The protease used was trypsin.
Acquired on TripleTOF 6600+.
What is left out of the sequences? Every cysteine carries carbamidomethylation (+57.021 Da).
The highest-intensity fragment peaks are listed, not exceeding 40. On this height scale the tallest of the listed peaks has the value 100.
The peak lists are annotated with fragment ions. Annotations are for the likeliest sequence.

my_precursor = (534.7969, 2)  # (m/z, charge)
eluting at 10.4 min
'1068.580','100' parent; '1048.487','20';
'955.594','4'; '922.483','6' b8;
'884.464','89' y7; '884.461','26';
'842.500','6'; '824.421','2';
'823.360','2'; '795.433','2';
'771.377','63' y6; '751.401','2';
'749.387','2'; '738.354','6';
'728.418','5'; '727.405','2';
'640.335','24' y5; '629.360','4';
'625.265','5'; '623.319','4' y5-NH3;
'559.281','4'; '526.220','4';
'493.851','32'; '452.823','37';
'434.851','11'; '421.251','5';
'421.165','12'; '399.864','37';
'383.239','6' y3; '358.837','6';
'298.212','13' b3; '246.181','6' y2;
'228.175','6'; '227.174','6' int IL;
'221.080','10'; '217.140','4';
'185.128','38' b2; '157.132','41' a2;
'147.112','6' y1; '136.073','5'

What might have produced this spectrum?
  AILMQEHVK (confidence 99%)

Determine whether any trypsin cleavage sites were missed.
It has none.

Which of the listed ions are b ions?
b2, b3 and b8.